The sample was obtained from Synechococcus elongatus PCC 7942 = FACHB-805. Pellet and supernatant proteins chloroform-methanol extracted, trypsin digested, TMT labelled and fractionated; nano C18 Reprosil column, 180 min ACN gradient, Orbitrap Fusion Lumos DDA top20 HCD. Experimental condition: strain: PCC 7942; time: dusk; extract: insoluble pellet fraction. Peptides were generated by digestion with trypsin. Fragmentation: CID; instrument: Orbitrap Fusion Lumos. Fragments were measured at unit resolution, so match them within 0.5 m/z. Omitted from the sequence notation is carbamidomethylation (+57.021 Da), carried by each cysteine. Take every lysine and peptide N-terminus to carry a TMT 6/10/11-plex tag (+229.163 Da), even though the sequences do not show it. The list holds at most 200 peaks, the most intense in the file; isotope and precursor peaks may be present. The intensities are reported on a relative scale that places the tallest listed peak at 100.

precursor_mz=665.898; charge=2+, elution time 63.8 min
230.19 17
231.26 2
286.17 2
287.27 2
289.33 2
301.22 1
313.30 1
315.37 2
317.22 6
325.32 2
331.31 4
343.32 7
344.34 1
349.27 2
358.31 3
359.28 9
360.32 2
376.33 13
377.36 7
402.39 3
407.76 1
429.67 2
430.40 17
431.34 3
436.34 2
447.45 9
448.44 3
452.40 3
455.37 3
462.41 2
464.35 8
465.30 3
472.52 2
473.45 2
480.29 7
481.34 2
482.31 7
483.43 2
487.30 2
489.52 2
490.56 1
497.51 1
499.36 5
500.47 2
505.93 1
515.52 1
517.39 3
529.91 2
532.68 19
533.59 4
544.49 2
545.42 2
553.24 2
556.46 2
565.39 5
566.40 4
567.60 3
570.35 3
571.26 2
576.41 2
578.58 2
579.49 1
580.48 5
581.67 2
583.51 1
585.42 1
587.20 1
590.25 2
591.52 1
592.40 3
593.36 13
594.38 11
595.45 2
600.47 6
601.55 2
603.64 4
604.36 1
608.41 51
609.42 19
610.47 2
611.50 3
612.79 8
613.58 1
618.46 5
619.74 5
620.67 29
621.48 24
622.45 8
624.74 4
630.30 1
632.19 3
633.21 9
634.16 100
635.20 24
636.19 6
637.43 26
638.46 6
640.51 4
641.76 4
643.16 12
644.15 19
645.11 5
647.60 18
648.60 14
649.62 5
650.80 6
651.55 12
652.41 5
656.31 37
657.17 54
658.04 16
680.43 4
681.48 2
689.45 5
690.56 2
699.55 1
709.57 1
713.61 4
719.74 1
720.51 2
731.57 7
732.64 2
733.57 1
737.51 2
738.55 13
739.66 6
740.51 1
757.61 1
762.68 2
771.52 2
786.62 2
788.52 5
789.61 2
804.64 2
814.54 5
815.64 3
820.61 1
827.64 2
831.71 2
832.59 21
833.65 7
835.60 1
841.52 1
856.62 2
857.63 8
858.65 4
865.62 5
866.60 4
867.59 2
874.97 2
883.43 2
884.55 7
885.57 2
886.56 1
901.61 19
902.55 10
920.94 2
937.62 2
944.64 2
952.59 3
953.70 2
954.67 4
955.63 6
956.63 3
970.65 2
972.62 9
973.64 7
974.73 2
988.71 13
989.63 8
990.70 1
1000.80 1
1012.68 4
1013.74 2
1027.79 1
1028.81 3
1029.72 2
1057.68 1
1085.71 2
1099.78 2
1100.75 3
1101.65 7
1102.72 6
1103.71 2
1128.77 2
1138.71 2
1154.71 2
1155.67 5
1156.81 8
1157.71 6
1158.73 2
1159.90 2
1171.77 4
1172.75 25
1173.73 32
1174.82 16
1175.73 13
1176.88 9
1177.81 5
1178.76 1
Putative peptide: LSSTLTPVQR
P(correct): 90%
Modifications: only the fixed ones
Elemental formula: C55[13C]4H104N15[15N]O18
Theoretical neutral mass: 1329.7819 Da
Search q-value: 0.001
Precursor neutral mass: 1329.781 Da
Fragment matches:
m/z 901.61: y8
m/z 988.71: y9
m/z 343.32: b1
m/z 430.40: b2
m/z 517.39: b3
m/z 618.46: b4
m/z 731.57: b5
m/z 832.59: b6
m/z 1028.81: b8
m/z 1156.81: b9
m/z 315.37: a1
m/z 657.17: prec-H2O++
m/z 431.34: b2 isotope
m/z 732.64: b5 isotope
m/z 833.65: b6 isotope
m/z 902.55: y8 isotope
m/z 989.63: y9 isotope
m/z 1029.72: b8 isotope
m/z 1157.71: b9 isotope